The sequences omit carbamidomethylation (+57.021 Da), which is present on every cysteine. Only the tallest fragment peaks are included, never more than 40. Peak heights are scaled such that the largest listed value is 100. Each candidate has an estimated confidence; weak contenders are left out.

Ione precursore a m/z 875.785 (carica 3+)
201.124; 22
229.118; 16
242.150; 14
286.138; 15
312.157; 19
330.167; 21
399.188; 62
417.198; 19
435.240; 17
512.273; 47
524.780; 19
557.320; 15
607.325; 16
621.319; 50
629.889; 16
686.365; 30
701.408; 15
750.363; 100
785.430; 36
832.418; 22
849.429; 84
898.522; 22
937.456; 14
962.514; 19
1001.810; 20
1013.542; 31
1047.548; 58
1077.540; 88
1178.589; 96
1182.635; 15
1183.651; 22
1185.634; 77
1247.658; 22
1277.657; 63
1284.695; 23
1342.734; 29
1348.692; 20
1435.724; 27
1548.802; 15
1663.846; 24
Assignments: y3 +M[Oxidation]IR at 435.240, y4 +W at 621.319, y5 +E at 750.363, y6 +V at 849.429, y7 +L at 962.514, y8 +D at 1077.540, y10 +GL at 1247.658, y11 +T at 1348.692, b2 +LQ at 242.150, b5 +VEH at 607.325, b9 at 1047.548, b10 +M at 1178.589, b11 +V at 1277.657, b13 +TG at 1435.724, b14 +L at 1548.802, b15 +D at 1663.846, b15^2+ at 832.418, y4-CH4SO at 557.320, y6-CH4SO at 785.430, y7-CH4SO at 898.522, y8-CH4SO at 1013.542, y10-CH4SO at 1183.651, y11-CH4SO at 1284.695, b6-H2O at 686.365, int(VT) at 201.124, int(VE) at 229.118, int(GLD) at 286.138
Peptide: LQVEHPITEMVTGLDLVEWM[Oxidation]IR
Probability: 0.99
Alternatives: none found
Mods: oxidation on M20
Matched intensity: 72%
Bond coverage: 13 of 21
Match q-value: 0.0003
Protein match: Urea amidolyase (DUR1,2, P32528)
Protein positions: 924-945
Order not fixed by the main ion series: L1-Q2, V3-H5, P6-E9, M20-R22

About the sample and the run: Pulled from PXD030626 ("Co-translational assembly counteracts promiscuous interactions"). The material is from Saccharomyces cerevisiae. Conditions of this sample: material: affinity pull-down eluate. Proteolysis: trypsin. What were the spectra measured on? Orbitrap Fusion Lumos. Processing: isotope clusters collapsed and converted to charge 1; other peaks left as measured.